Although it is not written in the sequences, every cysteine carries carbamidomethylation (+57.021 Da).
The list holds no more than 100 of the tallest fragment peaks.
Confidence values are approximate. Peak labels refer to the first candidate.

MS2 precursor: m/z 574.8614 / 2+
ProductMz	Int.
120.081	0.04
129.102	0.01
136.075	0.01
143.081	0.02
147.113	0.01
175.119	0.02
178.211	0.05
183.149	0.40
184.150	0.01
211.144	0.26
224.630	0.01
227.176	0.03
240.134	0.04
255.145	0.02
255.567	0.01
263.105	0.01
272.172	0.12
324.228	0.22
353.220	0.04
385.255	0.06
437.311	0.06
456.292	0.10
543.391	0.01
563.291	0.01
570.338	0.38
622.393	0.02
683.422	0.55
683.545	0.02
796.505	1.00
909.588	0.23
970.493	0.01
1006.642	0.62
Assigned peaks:
b_2	143.081
y_1	175.119
int(PI-CO)	183.149
int(PI)	211.144
int(IL)	227.176
b_3	240.134
y_2-NH3	255.145
y_2	272.172
int(PIL)	324.228
b_4	353.220
y_3	385.255
int(PILL)	437.311
y_4	456.292
y_5	570.338
int(PILLNA)	622.393
y_6	683.422
y_7	796.505
y_8	909.588
y_9	1006.642
Rank 1: AAPILLNALPR [99%]
Formula: C53H93N15O13
Bond coverage: 9 of 10
Protein match: Rap1 GTPase-GDP dissociation stimulator 1-A (LOC113495325, A0A7E5VNE1)
Residues: 427-437
Organism: Trichoplusia ni
Residues whose order the peaks leave open: none

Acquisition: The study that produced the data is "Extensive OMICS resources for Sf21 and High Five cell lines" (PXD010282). Species in the dataset: Spodoptera frugiperda and Trichoplusia ni. Sample details: strain: High Five; material: cells; extract: tryptic peptides, high pH reversed-phase prefractionated; method: MaxQuant Andromeda peak list, HCD FTMS. Digested with trypsin. Where isotope peaks gave a fragment's charge, it was converted to its singly charged m/z.